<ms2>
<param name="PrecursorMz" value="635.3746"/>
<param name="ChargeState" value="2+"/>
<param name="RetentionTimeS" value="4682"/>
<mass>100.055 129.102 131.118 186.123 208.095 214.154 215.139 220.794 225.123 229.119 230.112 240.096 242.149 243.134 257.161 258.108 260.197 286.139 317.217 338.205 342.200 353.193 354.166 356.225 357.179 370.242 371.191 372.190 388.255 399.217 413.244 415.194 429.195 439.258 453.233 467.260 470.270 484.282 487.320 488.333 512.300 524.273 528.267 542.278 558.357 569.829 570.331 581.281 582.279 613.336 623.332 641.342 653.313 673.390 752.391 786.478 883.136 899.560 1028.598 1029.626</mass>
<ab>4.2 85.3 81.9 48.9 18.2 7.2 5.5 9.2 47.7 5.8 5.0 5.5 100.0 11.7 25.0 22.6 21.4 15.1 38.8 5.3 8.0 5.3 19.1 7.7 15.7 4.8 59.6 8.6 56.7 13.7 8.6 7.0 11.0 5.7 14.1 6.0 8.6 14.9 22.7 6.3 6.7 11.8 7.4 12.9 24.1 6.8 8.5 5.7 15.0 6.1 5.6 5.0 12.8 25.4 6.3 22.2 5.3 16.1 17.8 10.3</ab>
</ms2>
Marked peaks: 260.20 y2 +KL, 317.22 y3 +G, 388.26 y4 +A, 487.32 y5 +V, 558.36 y6 +A, 673.39 y7 +D, 786.48 y8 +L, 899.56 y9 +L, 1028.60 y10 +E, 242.15 b2 +IQ, 371.19 b3 +E, 484.28 b4 +L, 569.83 b11 2+, 370.24 y4-H2O, 225.12 b2-NH3, 354.17 b3-NH3, 214.15 a2, 186.12 GK internal, 215.14 EL-CO internal, 229.12 LD internal, 230.11 QE-CO internal, 240.10 QE-H2O internal, 243.13 EL internal, 257.16 AGK internal, 258.11 QE internal, 286.14 DAV internal, 342.20 LLD internal, 357.18 DAVA internal, 570.33 b11 2+ iso1
Plausible peptides:
1. IQELLDAVAGKL - firm
Monoisotopic mass: 1268.7340 Da
Backbone bonds with an ion: 10 of 11
Protein match: Alanine--tRNA ligase (alaS, Q04JW5)
Residues: 861-872
Protein's organism: Streptococcus pneumoniae

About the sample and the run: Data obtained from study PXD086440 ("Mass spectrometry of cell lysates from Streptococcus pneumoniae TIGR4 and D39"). The study covers Streptococcus pneumoniae TIGR4 and Streptococcus pneumoniae D39. The sample: strain: D39; genotype: wild type; material: cell lysate; extract: size-exclusion fractions 4-5, >10 kDa, SDS-PAGE band. Protease for the digest: trypsin. The mass spectrometer was Q Exactive HF.